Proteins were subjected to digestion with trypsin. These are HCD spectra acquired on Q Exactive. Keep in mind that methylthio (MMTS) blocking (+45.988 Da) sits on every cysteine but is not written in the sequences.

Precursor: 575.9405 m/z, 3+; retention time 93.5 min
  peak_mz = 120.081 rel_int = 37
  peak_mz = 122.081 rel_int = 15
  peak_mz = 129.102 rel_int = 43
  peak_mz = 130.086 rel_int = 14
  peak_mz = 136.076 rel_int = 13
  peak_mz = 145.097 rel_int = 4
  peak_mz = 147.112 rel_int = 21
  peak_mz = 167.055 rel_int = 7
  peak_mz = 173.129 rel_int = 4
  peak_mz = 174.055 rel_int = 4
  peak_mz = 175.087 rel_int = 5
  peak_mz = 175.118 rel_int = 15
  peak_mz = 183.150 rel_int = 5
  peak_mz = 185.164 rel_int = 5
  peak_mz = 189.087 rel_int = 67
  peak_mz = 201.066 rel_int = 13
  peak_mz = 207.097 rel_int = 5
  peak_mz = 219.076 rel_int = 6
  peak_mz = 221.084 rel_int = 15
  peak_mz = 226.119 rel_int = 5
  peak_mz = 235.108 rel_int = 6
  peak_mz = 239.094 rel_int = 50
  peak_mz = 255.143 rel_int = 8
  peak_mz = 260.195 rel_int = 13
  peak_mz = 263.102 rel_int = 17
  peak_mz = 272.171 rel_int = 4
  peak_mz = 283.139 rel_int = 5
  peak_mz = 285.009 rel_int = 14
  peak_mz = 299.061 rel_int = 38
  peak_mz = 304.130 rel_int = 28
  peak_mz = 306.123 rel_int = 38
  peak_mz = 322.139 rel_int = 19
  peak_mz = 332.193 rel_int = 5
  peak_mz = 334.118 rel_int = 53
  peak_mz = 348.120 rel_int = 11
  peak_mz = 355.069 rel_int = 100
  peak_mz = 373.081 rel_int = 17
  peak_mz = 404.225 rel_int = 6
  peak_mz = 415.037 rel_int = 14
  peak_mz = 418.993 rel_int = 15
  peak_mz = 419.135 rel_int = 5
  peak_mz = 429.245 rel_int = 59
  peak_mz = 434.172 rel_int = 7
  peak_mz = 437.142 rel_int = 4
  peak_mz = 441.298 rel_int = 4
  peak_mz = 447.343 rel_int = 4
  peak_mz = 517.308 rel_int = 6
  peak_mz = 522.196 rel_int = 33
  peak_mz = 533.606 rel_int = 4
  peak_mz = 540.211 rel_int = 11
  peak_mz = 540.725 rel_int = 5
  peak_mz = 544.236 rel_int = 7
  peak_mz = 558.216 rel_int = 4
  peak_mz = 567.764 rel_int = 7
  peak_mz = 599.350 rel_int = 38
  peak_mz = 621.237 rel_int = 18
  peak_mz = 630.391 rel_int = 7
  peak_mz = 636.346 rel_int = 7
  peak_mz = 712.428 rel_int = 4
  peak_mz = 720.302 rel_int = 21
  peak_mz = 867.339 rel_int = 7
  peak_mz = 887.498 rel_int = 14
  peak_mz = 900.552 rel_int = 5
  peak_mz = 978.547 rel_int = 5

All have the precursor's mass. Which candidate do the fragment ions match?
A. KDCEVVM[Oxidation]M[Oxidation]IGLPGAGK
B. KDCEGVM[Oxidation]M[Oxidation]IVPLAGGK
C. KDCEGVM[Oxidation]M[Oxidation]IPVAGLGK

Answer: A

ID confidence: very high
Peaks accounted for:
  429.25 y5
  129.10 y1-H2O
  599.35 y7
  720.30 b6
  147.11 y1
  621.24 b5
  130.09 y1-NH3
  434.17 b7++
  867.34 b7
  226.12 b2-H2O
  332.19 y4
  712.43 y8